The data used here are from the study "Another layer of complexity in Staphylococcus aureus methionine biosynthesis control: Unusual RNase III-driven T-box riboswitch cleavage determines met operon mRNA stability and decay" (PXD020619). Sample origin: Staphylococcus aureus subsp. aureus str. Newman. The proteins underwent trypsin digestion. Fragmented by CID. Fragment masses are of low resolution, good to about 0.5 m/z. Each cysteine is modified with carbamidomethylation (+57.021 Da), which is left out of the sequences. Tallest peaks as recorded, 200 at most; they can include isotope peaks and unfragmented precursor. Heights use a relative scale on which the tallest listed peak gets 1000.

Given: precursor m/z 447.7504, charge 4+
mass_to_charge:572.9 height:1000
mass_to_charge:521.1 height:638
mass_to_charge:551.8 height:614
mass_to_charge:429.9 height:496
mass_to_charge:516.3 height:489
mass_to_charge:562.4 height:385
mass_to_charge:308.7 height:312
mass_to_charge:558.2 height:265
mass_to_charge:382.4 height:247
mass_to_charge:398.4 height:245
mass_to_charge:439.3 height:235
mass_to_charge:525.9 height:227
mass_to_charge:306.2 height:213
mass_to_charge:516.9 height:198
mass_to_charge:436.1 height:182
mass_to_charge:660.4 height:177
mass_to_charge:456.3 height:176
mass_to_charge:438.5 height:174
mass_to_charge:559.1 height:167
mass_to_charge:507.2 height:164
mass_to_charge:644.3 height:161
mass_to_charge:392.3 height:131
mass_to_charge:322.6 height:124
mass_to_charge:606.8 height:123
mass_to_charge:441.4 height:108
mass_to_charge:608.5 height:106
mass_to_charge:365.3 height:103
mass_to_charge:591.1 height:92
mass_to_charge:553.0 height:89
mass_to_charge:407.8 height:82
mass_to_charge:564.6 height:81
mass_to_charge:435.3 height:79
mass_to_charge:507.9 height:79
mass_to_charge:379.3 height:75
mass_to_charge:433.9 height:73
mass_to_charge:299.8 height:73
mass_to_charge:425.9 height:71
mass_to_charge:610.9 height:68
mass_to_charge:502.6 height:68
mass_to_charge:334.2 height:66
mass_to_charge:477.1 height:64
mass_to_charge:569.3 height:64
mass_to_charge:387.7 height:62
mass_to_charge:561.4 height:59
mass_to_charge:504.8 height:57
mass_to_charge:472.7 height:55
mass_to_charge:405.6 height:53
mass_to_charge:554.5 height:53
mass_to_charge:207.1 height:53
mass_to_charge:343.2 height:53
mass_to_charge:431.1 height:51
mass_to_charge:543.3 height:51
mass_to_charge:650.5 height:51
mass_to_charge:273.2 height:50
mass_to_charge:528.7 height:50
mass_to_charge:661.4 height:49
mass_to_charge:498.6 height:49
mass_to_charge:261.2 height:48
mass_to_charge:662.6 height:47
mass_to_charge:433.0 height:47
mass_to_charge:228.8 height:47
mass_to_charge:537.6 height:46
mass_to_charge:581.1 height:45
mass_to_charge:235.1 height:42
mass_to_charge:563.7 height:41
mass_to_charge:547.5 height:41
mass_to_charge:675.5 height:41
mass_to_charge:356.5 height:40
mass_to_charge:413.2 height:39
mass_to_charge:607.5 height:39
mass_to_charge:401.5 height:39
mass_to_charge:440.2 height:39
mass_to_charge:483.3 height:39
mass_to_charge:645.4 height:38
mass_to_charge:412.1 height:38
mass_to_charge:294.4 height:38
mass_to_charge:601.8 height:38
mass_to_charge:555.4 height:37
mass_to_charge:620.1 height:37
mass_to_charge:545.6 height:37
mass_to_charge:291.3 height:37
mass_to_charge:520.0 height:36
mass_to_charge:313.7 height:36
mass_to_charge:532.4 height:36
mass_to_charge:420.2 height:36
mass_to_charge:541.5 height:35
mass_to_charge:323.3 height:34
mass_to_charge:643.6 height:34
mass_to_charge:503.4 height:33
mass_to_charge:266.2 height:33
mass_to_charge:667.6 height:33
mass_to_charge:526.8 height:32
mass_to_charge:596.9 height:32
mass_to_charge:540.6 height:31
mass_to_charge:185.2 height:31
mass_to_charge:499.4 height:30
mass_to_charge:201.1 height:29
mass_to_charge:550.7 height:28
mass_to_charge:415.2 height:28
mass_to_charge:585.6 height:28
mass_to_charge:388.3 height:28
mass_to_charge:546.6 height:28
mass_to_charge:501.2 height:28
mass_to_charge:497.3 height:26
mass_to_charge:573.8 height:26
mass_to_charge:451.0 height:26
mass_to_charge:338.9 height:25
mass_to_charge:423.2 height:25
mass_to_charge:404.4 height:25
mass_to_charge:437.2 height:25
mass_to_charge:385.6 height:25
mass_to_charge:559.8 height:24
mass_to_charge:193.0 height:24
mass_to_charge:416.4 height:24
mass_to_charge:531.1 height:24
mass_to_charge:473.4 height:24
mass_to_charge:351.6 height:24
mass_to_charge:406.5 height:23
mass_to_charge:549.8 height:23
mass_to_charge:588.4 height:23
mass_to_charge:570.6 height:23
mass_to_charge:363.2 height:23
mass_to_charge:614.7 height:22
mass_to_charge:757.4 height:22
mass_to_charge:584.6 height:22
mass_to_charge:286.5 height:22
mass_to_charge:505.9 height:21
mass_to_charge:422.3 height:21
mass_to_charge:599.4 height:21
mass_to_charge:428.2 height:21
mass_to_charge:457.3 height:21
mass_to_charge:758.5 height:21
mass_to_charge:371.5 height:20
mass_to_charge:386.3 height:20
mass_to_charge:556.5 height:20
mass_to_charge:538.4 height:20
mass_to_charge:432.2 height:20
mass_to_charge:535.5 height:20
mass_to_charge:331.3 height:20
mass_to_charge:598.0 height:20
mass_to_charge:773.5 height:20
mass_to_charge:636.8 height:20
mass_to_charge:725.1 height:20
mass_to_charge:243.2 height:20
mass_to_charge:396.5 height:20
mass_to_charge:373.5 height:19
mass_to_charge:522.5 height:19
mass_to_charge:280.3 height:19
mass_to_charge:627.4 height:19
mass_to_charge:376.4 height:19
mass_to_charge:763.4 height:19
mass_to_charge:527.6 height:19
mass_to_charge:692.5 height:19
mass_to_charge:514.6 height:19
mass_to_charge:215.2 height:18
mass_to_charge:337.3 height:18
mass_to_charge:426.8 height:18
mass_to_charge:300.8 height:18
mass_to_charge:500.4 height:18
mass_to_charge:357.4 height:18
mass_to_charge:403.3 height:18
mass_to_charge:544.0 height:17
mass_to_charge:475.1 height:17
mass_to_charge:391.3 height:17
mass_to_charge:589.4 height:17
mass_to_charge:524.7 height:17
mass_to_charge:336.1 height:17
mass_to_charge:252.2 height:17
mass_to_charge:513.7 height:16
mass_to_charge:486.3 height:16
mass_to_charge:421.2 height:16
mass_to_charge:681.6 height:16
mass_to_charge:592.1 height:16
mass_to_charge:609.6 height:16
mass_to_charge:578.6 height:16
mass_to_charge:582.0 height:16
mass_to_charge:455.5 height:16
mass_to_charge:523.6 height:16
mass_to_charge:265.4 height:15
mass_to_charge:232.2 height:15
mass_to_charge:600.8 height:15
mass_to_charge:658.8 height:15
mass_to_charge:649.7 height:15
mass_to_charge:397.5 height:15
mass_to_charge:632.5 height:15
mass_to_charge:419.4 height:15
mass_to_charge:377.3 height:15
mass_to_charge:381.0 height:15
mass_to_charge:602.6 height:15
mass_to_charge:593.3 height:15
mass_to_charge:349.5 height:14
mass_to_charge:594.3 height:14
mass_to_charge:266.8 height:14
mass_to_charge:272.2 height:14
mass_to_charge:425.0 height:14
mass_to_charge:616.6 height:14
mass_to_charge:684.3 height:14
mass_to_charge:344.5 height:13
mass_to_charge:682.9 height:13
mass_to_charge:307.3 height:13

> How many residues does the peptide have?
The peptide is 14 residues long.

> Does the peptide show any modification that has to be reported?
Yes, it carries a heavy SILAC label on K2, a heavy SILAC label on K13 and a heavy SILAC label on K14.

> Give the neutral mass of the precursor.
First m/z − 1.00728, then × 4: 1786.972 Da.

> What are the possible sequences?
CK[Label:13C(6)15N(2)]EFALEQIELQK[Label:13C(6)15N(2)]K[Label:13C(6)15N(2)] (confident)

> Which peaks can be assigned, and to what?
572.9 y9^2+ | 516.3 y8^2+ | 382.4 y9^3+ | 644.3 b5 | 608.5 y10^2+ | 645.4 b5 M+1 | 532.4 y4